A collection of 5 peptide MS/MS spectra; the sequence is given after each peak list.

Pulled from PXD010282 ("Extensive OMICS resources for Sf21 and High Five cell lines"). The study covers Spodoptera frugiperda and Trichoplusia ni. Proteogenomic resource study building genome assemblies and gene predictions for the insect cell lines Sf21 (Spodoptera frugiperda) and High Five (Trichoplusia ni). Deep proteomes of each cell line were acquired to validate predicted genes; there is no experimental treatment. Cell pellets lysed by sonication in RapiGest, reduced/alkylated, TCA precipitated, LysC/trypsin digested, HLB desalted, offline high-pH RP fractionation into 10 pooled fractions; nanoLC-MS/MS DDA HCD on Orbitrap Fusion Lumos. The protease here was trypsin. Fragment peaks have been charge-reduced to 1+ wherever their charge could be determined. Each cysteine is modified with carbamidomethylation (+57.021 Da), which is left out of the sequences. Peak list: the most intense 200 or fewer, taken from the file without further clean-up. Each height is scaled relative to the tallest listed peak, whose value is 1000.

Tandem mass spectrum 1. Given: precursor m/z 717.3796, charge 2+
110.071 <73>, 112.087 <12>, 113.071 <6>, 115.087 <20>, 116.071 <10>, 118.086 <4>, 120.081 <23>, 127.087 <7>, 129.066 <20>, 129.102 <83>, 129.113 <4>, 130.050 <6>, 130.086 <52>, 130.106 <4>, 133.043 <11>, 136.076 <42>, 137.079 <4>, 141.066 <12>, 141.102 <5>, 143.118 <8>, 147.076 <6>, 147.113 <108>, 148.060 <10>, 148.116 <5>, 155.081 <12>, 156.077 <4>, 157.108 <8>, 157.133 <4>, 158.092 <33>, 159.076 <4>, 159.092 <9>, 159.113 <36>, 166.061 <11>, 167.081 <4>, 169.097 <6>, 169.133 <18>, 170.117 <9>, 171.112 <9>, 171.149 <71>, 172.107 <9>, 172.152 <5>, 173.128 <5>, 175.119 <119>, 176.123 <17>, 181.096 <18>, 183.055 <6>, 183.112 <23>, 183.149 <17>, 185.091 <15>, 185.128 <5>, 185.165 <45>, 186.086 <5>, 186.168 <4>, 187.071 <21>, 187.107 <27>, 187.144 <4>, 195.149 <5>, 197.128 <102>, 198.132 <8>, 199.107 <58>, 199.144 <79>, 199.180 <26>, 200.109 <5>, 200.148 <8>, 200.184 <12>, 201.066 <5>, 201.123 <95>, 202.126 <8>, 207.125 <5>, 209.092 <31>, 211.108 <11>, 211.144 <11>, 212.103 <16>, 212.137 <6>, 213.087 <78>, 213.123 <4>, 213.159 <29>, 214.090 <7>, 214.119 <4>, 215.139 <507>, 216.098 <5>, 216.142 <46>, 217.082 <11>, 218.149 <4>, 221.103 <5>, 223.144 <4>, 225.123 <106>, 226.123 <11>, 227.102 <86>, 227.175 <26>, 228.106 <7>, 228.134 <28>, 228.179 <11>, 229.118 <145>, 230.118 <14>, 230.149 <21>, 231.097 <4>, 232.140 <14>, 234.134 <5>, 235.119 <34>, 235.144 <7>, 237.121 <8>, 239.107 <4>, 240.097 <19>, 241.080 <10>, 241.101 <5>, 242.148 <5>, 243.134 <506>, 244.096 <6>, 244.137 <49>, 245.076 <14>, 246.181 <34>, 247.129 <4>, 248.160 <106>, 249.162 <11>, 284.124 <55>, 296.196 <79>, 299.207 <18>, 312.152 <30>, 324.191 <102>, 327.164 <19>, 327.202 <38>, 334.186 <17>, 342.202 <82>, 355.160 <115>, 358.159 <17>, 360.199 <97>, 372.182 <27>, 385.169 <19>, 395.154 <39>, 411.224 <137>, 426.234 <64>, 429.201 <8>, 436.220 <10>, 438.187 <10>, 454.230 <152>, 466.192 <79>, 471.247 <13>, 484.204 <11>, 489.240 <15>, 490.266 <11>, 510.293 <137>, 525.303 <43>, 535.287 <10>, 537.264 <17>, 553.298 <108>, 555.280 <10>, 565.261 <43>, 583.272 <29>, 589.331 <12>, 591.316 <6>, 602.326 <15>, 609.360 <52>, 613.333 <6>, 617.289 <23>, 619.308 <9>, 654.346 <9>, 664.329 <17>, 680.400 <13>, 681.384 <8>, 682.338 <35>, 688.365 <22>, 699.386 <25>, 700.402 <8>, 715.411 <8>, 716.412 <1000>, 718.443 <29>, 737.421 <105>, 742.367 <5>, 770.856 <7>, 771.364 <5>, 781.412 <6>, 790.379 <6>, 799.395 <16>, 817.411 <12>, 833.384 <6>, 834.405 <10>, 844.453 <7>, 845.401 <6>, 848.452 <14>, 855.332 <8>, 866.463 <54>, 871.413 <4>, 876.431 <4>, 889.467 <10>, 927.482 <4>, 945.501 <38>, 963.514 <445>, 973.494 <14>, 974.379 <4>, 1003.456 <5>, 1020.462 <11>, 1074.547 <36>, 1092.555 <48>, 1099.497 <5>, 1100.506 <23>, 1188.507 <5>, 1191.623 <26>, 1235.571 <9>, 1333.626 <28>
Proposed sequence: ELVEPEGAVVYTK
Estimated probability: 99%
Bonds covered: 11 of 12; Measured neutral mass: 1432.745 Da; Order not shown by the fragments: E1-L2
Peak identities: 129.066 GA internal | 129.102 y1-H2O | 130.086 y1-NH3 | 136.076 imm Y | 137.079 imm Y+i | 143.118 AV-CO internal | 147.113 y1 | 148.116 y1+i | 159.076 EG-CO internal | 171.112 AV internal | 171.149 VV-CO internal | 172.152 VV-CO internal+i | 185.165 LV-CO internal | 186.168 LV-CO internal+i | 187.071 EG internal | 199.107 EP-CO internal | 199.144 VV internal | 200.109 EP-CO internal+i | 200.148 VV internal+i | 201.123 VE-CO internal | 202.126 VE-CO internal+i | 209.092 EP-H2O internal | 211.108 VE-H2O internal | 213.159 LV internal | 215.139 a2 | 216.142 a2+i | 225.123 b2-H2O | 227.102 EP internal | 228.106 EP internal+i | 228.134 GAV internal | 229.118 VE internal | 230.149 y2-H2O | 243.134 b2 | 244.137 b2+i | 248.160 y2 | 249.162 y2+i | 284.124 PEG internal | 324.191 b3-H2O | 327.202 GAVV internal | 342.202 b3 | 355.160 PEGA internal | 411.224 y3 | 454.230 PEGAV internal | 471.247 b4 | 510.293 y4 | 553.298 PEGAVV internal | 609.360 y5 | 680.400 y6 | 737.421 y7 | 848.452 y8-H2O | 866.463 y8 | 945.501 y9-H2O | 963.514 y9 | 1074.547 y10-H2O | 1092.555 y10 | 1191.623 y11

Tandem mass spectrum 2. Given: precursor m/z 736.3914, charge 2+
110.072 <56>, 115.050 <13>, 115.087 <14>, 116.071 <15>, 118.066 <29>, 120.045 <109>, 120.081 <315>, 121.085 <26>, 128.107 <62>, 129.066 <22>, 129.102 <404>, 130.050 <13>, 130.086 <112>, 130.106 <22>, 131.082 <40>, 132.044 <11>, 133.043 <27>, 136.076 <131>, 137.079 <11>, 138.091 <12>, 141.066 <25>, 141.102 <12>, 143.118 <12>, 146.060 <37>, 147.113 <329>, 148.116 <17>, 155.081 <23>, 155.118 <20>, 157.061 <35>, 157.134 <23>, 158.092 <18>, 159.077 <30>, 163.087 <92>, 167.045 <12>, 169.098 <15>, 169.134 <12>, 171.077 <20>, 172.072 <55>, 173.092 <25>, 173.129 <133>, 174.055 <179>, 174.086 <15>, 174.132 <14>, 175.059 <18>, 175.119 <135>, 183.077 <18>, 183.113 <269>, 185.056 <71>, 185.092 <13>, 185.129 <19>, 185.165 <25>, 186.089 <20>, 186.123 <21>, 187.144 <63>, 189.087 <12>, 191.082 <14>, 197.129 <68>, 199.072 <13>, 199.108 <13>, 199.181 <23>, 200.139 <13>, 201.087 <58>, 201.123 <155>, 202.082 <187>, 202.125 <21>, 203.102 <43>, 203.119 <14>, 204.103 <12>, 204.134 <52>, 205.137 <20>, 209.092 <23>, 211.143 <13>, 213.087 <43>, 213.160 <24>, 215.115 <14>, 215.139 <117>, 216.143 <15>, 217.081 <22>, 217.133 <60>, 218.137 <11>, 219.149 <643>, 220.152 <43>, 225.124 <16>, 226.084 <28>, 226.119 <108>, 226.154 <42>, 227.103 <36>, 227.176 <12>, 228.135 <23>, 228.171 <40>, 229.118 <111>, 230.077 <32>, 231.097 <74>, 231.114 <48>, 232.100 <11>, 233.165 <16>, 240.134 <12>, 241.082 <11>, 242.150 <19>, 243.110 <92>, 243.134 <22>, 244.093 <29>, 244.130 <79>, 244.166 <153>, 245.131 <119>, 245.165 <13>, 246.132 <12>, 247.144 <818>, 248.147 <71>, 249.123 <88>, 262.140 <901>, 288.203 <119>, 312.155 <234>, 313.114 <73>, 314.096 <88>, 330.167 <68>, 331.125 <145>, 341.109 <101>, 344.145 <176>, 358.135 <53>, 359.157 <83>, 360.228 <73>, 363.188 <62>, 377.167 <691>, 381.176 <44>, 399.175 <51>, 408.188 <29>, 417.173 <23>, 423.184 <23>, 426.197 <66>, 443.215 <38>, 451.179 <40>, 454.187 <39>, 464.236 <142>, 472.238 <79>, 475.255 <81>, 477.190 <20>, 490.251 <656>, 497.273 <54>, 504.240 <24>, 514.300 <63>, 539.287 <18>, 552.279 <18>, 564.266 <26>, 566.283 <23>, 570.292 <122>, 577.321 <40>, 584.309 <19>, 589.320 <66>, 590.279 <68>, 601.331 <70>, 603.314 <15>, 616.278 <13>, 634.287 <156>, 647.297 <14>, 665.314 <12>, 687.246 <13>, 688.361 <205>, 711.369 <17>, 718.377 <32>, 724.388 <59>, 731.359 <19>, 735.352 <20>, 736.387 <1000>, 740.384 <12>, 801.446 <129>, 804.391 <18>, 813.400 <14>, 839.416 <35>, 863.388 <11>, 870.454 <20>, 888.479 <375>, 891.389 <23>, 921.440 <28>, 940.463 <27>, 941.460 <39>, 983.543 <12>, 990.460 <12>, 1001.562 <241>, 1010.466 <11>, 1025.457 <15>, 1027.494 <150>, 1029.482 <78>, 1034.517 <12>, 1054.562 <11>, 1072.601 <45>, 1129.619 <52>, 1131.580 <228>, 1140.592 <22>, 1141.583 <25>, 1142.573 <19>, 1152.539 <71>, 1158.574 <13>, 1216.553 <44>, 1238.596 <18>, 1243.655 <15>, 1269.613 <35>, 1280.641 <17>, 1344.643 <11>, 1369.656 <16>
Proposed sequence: LDNGALSLSSPEIR
Estimated probability: 90%
Bonds covered: 11 of 13; Measured neutral mass: 1470.768 Da; Order not shown by the fragments: L1-D2, P11-E12
Peak identities: 158.092 y1-NH3 | 175.119 y1 | 201.123 a2 | 202.125 a2+i | 229.118 b2 | 288.203 y2 | 497.273 y4-NH3 | 514.300 y4 | 584.309 b6 | 601.331 y5 | 688.361 y6 | 736.387 precursor^2 | 801.446 y7 | 888.479 y8 | 941.460 b10-NH3 | 1001.562 y9 | 1072.601 y10 | 1129.619 y11 | 1243.655 y12 | 1280.641 b13-NH3

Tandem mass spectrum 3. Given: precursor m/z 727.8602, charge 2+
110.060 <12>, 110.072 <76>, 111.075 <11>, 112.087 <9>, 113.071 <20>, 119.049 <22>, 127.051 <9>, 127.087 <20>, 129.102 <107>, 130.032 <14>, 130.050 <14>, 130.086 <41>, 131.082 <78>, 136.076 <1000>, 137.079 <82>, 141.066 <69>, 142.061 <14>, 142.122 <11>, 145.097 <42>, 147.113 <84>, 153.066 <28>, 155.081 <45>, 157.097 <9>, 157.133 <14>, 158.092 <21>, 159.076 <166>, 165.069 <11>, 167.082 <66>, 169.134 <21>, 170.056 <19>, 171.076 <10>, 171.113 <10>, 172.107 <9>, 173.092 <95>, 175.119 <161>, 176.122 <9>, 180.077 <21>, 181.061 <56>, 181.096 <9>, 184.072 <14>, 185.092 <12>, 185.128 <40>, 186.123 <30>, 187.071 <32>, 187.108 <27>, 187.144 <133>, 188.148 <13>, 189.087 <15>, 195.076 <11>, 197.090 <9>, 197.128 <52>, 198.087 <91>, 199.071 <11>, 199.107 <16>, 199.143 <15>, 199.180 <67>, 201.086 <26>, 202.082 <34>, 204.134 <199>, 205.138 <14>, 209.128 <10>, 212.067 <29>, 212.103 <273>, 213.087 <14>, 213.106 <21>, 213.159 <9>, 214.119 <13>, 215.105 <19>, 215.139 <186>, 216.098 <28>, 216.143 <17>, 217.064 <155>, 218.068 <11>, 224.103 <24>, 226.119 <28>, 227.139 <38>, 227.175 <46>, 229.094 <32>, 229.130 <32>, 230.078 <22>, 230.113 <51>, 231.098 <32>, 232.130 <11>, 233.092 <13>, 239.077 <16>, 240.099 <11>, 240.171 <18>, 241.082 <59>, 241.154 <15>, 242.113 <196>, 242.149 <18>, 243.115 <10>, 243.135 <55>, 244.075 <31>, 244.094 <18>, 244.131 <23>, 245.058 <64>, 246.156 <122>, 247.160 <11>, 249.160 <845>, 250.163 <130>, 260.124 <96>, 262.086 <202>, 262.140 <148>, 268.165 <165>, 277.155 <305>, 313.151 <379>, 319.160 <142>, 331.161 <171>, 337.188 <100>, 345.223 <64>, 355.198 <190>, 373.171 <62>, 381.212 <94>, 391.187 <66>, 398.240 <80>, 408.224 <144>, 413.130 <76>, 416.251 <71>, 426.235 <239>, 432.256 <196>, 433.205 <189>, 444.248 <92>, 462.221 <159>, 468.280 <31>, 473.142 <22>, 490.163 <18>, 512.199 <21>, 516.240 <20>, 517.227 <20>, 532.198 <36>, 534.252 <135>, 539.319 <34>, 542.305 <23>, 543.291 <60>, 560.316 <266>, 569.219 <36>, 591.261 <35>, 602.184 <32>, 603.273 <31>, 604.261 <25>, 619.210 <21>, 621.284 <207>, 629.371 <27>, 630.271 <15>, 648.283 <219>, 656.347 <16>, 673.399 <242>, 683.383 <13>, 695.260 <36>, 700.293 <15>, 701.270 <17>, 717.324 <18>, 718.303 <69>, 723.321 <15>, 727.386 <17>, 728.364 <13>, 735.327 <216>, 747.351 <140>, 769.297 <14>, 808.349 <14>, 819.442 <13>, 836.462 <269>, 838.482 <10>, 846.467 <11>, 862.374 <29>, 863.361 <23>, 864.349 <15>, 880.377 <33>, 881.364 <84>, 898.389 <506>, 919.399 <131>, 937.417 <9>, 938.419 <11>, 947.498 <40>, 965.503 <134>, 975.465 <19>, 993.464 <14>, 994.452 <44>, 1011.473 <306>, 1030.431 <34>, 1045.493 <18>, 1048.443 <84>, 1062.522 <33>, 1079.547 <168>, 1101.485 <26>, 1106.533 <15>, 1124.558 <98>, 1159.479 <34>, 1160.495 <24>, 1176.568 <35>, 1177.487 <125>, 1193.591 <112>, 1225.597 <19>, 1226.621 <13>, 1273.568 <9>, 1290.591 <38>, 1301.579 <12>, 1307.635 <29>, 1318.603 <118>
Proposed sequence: ASATLIYNSTNDGK
Estimated probability: 99%
Bonds covered: 12 of 13; Measured neutral mass: 1453.706 Da; Order not shown by the fragments: A1-S2
Peak identities: 129.102 y1-H2O | 130.086 y1-NH3 | 131.082 a2 | 136.076 imm Y | 137.079 imm Y+i | 141.066 b2-H2O | 147.113 y1 | 159.076 b2 | 186.123 y2-H2O | 187.108 y2-NH3 | 204.134 y2 | 205.138 y2+i | 212.103 b3-H2O | 213.106 b3-H2O+i | 230.113 b3 | 242.113 SAT-H2O internal | 243.115 SAT-H2O internal+i | 260.124 SAT internal | 313.151 b4-H2O | 319.160 y3 | 331.161 b4 | 416.251 a5 | 426.235 b5-H2O | 433.205 y4 | 444.248 b5 | 516.240 y5-H2O | 517.227 y5-NH3 | 534.252 y5 | 539.319 b6-H2O | 603.273 y6-H2O | 604.261 y6-NH3 | 621.284 y6 | 718.303 y7-NH3 | 735.327 y7 | 880.377 y8-H2O | 881.364 y8-NH3 | 898.389 y8 | 993.464 y9-H2O | 994.452 y9-NH3 | 1011.473 y9 | 1124.558 y10 | 1225.597 y11 | 1290.591 b13-H2O

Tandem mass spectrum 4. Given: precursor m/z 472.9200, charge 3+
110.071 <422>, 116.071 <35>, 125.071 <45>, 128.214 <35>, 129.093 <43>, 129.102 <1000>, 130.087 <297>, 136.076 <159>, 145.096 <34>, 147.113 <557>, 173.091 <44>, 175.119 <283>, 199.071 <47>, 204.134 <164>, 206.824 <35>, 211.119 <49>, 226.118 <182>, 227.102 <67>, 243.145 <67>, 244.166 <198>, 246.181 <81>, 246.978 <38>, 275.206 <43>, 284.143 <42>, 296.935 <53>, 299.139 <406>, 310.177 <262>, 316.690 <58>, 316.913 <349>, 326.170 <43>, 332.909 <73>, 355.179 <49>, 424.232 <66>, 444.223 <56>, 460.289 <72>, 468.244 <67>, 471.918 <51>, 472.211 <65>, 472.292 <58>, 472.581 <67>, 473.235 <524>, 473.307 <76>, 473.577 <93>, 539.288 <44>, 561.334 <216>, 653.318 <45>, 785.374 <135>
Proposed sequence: KLENANDATANKK
Estimated probability: 90%
Bonds covered: 5 of 12; Measured neutral mass: 1415.738 Da; Order not shown by the fragments: K1-D7, A10-N11
Peak identities: 129.102 y1-H2O | 130.087 y1-NH3 | 147.113 y1 | 275.206 y2 | 316.690 y6^2 | 460.289 y4 | 468.244 b4-NH3 | 539.288 b5-NH3 | 561.334 y5 | 653.318 b6-NH3 | 785.374 b7

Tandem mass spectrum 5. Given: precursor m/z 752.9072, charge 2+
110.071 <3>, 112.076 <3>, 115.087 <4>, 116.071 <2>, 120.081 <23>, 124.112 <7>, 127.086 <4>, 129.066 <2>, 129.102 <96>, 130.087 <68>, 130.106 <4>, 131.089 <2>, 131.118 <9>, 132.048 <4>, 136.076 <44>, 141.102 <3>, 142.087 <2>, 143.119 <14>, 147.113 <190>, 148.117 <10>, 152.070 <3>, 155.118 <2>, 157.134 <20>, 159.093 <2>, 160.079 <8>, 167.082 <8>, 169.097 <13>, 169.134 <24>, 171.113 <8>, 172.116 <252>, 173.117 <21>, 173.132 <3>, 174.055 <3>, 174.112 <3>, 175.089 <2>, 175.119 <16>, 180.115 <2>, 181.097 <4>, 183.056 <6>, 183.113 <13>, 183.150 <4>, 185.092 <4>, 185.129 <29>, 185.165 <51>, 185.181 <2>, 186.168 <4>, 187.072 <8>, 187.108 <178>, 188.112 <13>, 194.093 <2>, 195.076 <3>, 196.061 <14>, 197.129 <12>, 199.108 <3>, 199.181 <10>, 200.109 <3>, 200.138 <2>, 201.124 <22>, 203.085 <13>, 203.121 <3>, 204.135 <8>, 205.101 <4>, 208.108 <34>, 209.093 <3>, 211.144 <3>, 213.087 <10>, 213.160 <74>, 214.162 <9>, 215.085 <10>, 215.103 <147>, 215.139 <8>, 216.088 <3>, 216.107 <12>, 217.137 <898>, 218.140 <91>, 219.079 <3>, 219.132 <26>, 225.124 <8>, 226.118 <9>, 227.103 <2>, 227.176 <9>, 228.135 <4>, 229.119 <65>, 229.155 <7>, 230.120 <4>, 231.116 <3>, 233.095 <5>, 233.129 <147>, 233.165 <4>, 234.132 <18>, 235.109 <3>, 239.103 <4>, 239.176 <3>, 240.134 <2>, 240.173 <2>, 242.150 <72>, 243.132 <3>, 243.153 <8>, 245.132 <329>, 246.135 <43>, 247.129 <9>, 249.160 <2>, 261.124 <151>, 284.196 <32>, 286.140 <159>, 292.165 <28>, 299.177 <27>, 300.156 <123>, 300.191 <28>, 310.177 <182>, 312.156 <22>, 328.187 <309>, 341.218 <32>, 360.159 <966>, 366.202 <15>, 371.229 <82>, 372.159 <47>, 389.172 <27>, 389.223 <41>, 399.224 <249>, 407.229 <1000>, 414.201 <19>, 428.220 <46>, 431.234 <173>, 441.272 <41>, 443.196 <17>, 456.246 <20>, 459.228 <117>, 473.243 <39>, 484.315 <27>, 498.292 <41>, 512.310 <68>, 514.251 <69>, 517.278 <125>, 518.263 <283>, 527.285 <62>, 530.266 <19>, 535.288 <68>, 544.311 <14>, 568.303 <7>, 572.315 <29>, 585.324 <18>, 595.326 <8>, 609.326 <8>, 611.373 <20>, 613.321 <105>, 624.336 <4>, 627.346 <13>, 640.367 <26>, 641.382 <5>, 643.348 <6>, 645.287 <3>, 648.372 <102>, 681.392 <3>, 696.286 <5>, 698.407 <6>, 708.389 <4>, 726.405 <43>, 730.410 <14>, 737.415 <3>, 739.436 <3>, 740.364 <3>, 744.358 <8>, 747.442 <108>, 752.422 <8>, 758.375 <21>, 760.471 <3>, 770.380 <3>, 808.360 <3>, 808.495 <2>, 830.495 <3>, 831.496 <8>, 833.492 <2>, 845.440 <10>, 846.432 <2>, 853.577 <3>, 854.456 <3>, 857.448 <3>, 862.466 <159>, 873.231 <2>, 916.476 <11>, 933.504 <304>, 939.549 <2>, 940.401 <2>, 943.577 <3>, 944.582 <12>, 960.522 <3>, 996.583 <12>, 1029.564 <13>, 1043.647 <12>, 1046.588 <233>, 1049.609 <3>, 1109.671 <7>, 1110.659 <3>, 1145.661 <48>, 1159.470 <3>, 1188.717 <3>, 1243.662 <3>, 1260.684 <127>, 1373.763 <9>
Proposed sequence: MLDVLADVLQPYK
Estimated probability: 99%
Bonds covered: 12 of 12; Measured neutral mass: 1503.800 Da; Order not shown by the fragments: none
Peak identities: 129.102 y1-H2O | 130.087 y1-NH3 | 130.106 y1-H2O+i | 131.089 y1-NH3+i | 136.076 imm Y | 147.113 y1 | 148.117 y1+i | 157.134 LA-CO internal | 185.129 LA internal | 185.165 VL-CO internal | 186.168 VL-CO internal+i | 187.072 AD internal | 187.108 DV-CO internal | 188.112 DV-CO internal+i | 201.124 LD-CO internal | 213.160 VL internal | 214.162 VL internal+i | 215.103 DV internal | 216.107 DV internal+i | 217.137 a2 | 218.140 a2+i | 226.118 QP internal | 229.119 LD internal | 230.120 LD internal+i | 233.129 PY-CO internal | 234.132 PY-CO internal+i | 242.150 LQ internal | 243.153 LQ internal+i | 245.132 b2 | 246.135 b2+i | 261.124 PY internal | 284.196 VLA internal | 286.140 ADV internal | 292.165 y2-H2O | 300.156 LAD internal | 310.177 y2 | 328.187 LDV internal | 341.218 VLQ internal | 360.159 b3 | 399.224 DVLA internal | 407.229 y3 | 431.234 a4 | 441.272 LDVL internal | 456.246 DVLQ internal | 459.228 b4 | 517.278 y4-H2O | 518.263 y4-NH3 | 535.288 y4 | 572.315 b5 | 643.348 b6 | 648.372 y5 | 730.410 y6-NH3 | 740.364 b7-H2O | 747.442 y6 | 758.375 b7 | 845.440 y7-NH3 | 857.448 b8 | 862.466 y7 | 916.476 y8-NH3 | 933.504 y8 | 1029.564 y9-NH3 | 1046.588 y9 | 1145.661 y10 | 1243.662 y11-NH3 | 1260.684 y11 | 1373.763 y12